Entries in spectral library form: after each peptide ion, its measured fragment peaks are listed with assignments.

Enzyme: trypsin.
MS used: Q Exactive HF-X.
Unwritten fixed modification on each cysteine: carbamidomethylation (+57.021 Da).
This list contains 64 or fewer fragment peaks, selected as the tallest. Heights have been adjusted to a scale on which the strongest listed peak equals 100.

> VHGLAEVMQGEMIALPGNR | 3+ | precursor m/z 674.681
#1 101.071/15 immonium Q
#2 102.055/14 immonium E
#3 104.053/41 immonium M
#4 110.071/12 immonium H
#5 120.080/16
#6 129.101/12
#7 136.074/14
#8 143.117/7 internal GL-CO
#9 147.112/9
#10 159.090/19
#11 169.096/6
#12 171.112/7 internal GL
#13 171.148/15
#14 175.118/18 y_1
#15 183.148/5
#16 185.128/6 internal LA
#17 186.086/6 internal QG
#18 187.070/10 internal GE
#19 187.106/6
#20 199.143/5
#21 201.121/7
#22 215.138/7
#23 217.135/9 internal MI-CO
#24 222.121/8 y_4^2
#25 237.133/10 b_2
#26 245.131/7 internal MI
#27 260.104/10 internal MQ
#28 294.152/6 b_3
#29 302.146/5
#30 315.128/7 internal QGE
#31 316.166/5 internal MIA
#32 415.233/5
#33 426.206/22 y_4-NH3
#34 443.233/100 y_4
#35 474.253/17
#36 478.273/10 b_5
#37 483.244/5 b_9^2
#38 504.280/13
#39 511.755/9 b_10^2
#40 556.318/48 y_5
#41 576.274/11 b_11^2
#42 607.317/29 b_6
#43 619.316/5
#44 627.353/100 y_6
#45 629.353/7
#46 678.383/7
#47 706.387/44 b_7
#48 733.356/11
#49 740.437/40 y_7
#50 797.473/18
#51 798.479/28
#52 799.466/7
#53 837.422/22 b_8
#54 871.477/23 y_8
#55 965.472/11 b_9
#56 987.482/6
#57 1000.507/5
#58 1022.490/9
#59 1057.533/21 y_10
#60 1108.525/6
#61 1151.545/27 b_11
#62 1152.533/13
#63 1282.584/14 b_12
#64 1283.571/5
Confidence in the match: 0.99

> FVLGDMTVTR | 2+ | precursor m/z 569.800
#1 100.075/4
#2 101.071/4
#3 102.054/5
#4 104.052/4 immonium M
#5 110.071/5
#6 116.052/5
#7 116.070/3
#8 120.080/100 immonium F
#9 129.101/13
#10 130.085/5
#11 136.075/13
#12 143.080/4
#13 147.111/8
#14 155.080/3
#15 158.091/6 y_1-NH3
#16 159.090/6
#17 167.044/3
#18 171.112/7 internal LG
#19 173.091/6
#20 173.127/5 internal TV-CO
#21 175.118/25 y_1
#22 183.111/3 internal TV-H2O
#23 185.163/4 internal VL-CO
#24 189.086/4
#25 191.082/4
#26 197.128/3
#27 201.084/12
#28 201.121/6 internal TV
#29 213.158/4 internal VL
#30 215.137/4
#31 217.080/3
#32 219.081/4
#33 219.147/90 a_2
#34 227.174/3
#35 246.154/7
#36 247.142/31 b_2
#37 255.144/4
#38 261.154/4
#39 276.165/3 y_2
#40 286.137/8 internal LGD
#41 300.154/6
#42 300.278/4
#43 300.311/4
#44 324.030/4
#45 348.185/3
#46 460.245/3
#47 470.366/5
#48 476.279/10 y_4
#49 480.254/4
#50 552.409/10
#51 553.390/5
#52 593.332/3
#53 607.320/24 y_5
#54 639.313/3
#55 722.336/7
#56 724.368/10
#57 779.366/53 y_7
#58 781.362/5
#59 787.429/3
#60 837.456/7
#61 874.430/3 y_8-H2O
#62 875.421/3 y_8-NH3
#63 892.449/88 y_8
#64 991.512/4 y_9
Confidence in the match: 0.99

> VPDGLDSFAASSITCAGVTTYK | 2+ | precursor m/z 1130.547
#1 129.102/18 y_1-H2O
#2 147.112/18 y_1
#3 169.133/19 a_2
#4 176.018/9
#5 197.128/9 b_2
#6 213.086/19 internal PD
#7 270.107/28 internal PDG
#8 286.140/8 internal DGL
#9 287.134/7
#10 310.173/25 y_2
#11 312.153/8 b_3
#12 355.196/21
#13 369.175/15 b_4
#14 383.191/43 internal PDGL
#15 389.180/10
#16 411.221/28 y_3
#17 452.208/10
#18 454.266/39
#19 480.208/12
#20 482.256/14 b_5
#21 498.217/100 internal PDGLD
#22 512.269/61 y_4
#23 549.220/8
#24 567.237/14
#25 585.245/15 internal PDGLDS
#26 591.280/8
#27 595.283/7
#28 597.289/33 b_6
#29 597.387/8
#30 611.335/8 y_5
#31 656.323/8 a_7
#32 666.308/9 b_7-H2O
#33 668.357/43 y_6
#34 684.312/10 b_7
#35 704.321/9
#36 714.295/13
#37 732.311/12
#38 739.391/19 y_7
#39 775.362/7
#40 785.357/14
#41 803.370/22
#42 813.366/15 b_8-H2O
#43 831.375/16 b_8
#44 856.390/11
#45 874.403/14
#46 899.422/27 y_8
#47 900.413/17
#48 902.414/12 b_9
#49 973.452/12 b_10
#50 1000.472/47 y_9
#51 1080.992/15 y_21^2
#52 1113.537/19 y_10
#53 1200.587/32 y_11
#54 1242.583/9 b_13-H2O
#55 1287.617/47 y_12
#56 1289.601/14
#57 1358.653/50 y_13
#58 1429.689/49 y_14
#59 1576.743/11 y_15
#60 1577.742/16 y_15 isotope
#61 1646.741/8 y_16-NH3
#62 1663.757/18
#63 1778.772/13
#64 1779.825/15
Confidence in the match: 0.99

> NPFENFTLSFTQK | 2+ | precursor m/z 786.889
#1 101.071/11 immonium Q
#2 110.071/9
#3 120.080/100 immonium F
#4 129.102/29 y_1-H2O
#5 130.085/15 y_1-NH3
#6 136.075/10
#7 147.112/23 y_1
#8 159.076/6
#9 159.091/8
#10 175.118/9
#11 183.113/6 internal LS-H2O
#12 184.107/26 a_2
#13 195.076/18 b_2-NH3
#14 196.060/8
#15 201.123/13 internal LS
#16 212.102/33 b_2
#17 216.098/6
#18 217.132/37 internal PF-CO
#19 230.112/17 internal TQ
#20 235.107/8 internal SF
#21 240.133/9
#22 245.128/24 internal PF
#23 249.122/16 internal FT
#24 255.112/26
#25 257.159/14 y_2-H2O
#26 258.142/22 y_2-NH3
#27 275.170/16 y_2
#28 277.117/11 internal FE
#29 283.107/17
#30 300.133/12
#31 300.282/8
#32 318.144/7
#33 325.117/22
#34 341.157/28 b_3-H2O
#35 342.143/50 b_3-NH3
#36 345.153/7
#37 359.168/35 b_3
#38 374.172/20 internal PFE
#39 376.217/41 y_3
#40 391.159/7 internal FEN
#41 396.223/7
#42 412.149/9
#43 429.175/17
#44 458.238/6
#45 471.184/12 b_4-NH3
#46 488.212/16 b_4
#47 500.214/8
#48 523.283/23 y_4
#49 568.203/7
#50 571.292/9
#51 585.228/8 b_5-NH3
#52 610.318/48 y_5
#53 723.405/23 y_6
#54 724.394/10
#55 729.864/7 y_12^2
#56 771.373/7
#57 824.447/36 y_7
#58 971.512/21 y_8
#59 1085.558/34 y_9
#60 1087.552/6
#61 1196.584/9 y_10-H2O
#62 1197.581/12 y_10-H2O isotope
#63 1214.587/27 y_10
#64 1361.651/13 y_11
Confidence in the match: 0.99

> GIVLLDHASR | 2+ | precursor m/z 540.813
#1 102.055/7
#2 110.071/100 immonium H
#3 120.080/14
#4 129.065/5
#5 129.102/33
#6 130.086/19
#7 133.060/13
#8 136.075/24
#9 143.117/16 a_2
#10 147.112/29
#11 157.133/26
#12 159.091/42
#13 171.112/15 b_2
#14 173.127/5
#15 175.118/20 y_1
#16 183.149/25
#17 185.127/11
#18 185.164/7
#19 197.127/6
#20 202.082/6
#21 209.539/14
#22 211.143/19
#23 213.158/5
#24 215.137/6
#25 235.118/42
#26 244.091/12
#27 270.181/14 b_3
#28 283.048/5
#29 299.059/7
#30 300.061/7
#31 301.058/23
#32 303.056/8
#33 310.210/8
#34 316.164/5 y_3-NH3
#35 330.191/26
#36 333.190/15 y_3
#37 406.222/6 y_7^2
#38 419.031/8
#39 445.310/6
#40 447.228/5
#41 470.247/15 y_4
#42 472.752/8
#43 504.253/13
#44 505.250/14
#45 532.276/28
#46 585.271/11 y_5
#47 609.844/5
#48 620.282/7
#49 635.292/25
#50 681.871/7
#51 687.435/8
#52 691.321/11
#53 698.356/15 y_6
#54 710.380/6
#55 710.882/8
#56 731.365/16
#57 734.363/28
#58 749.369/8
#59 811.439/16 y_7
#60 838.382/16
#61 847.445/16
#62 889.450/9
#63 910.497/7 y_8
#64 944.494/28
Confidence in the match: 0.99

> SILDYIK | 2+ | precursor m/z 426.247
#1 103.053/4
#2 116.053/8
#3 120.081/16
#4 122.900/4
#5 128.107/10
#6 129.101/11 y_1-H2O
#7 129.273/4
#8 130.086/12 y_1-NH3
#9 133.061/5
#10 133.085/9
#11 134.993/6
#12 136.075/32 immonium Y
#13 147.046/5
#14 147.112/15 y_1
#15 173.128/100 a_2
#16 173.144/7
#17 175.117/6
#18 199.179/6
#19 201.123/19 b_2
#20 218.849/5
#21 218.997/6
#22 260.196/14 y_2
#23 279.093/6
#24 283.173/14
#25 322.178/15
#26 366.205/10
#27 392.179/21 internal LDY
#28 409.235/5
#29 423.255/10 y_3
#30 538.282/14 y_4
#31 651.369/33 y_5
Confidence in the match: 0.98